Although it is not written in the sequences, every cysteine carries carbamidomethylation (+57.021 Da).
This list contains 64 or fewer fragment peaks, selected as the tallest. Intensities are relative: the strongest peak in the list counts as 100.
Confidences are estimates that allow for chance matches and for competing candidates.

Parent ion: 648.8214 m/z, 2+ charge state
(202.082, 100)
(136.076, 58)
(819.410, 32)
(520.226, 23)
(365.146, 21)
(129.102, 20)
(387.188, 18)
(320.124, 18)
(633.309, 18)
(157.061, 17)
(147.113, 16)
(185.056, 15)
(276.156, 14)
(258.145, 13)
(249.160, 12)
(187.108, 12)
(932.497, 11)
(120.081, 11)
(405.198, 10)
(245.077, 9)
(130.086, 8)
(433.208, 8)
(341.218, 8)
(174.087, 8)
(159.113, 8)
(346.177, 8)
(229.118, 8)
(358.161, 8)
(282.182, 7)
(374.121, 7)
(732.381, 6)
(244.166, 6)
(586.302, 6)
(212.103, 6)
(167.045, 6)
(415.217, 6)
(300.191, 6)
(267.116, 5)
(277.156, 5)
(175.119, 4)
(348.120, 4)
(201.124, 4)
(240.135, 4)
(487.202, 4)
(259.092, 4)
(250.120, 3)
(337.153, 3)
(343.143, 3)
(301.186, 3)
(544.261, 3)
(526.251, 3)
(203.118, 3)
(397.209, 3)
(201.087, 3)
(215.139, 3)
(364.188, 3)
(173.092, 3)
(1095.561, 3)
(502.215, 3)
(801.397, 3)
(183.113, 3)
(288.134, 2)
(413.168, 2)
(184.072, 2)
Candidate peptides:
#1 SNYISVIDEEK - confident
Modified residues: none; Formula: C56H89N13O22; Precursor mass error: +2.9 ppm; Matched intensity: 79%; Bonds covered: 9 of 10; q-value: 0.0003; Source protein: Pyridine nucleotide-disulphide oxidoreductase family protein (TDE_2167, Q73KQ0); Residues: 300-310; Taxon: Treponema denticola; Neutral mass: 1295.628 Da
Fragment assignments:
202.082  b2
136.076  imm Y
819.410  y7
520.226  y4
365.146  b3
129.102  y1-18
387.188  y3-18
633.309  y5
147.113  y1
185.056  b2-17
276.156  y2
258.145  y2-18
249.160  int. YI-28
187.108  int. SV
932.497  y8
405.198  y3
245.077  int. DE
130.086  y1-17
174.087  a2
159.113  int. SV-28
346.177  int. YIS-18
229.118  int. ID
358.161  int. IDE
282.182  int. ISV-18
374.121  int. DEE
732.381  y6
415.217  int. SVID
300.191  int. ISV
277.156  int. YI
348.120  b3-17
201.124  int. IS
487.202  int. IDEE
259.092  int. EE
337.153  a3
364.188  int. YIS
1095.561  y9
502.215  y4-18
801.397  y7-18
183.113  int. IS-18
184.072  b2-18

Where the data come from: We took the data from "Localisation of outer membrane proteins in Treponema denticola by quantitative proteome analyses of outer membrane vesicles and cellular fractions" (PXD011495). Species: Treponema denticola ATCC 35405. Conditions of this sample: strain: ATCC 35405. The digesting enzyme was trypsin. The spectra come from Q Exactive, and fragmentation was by HCD.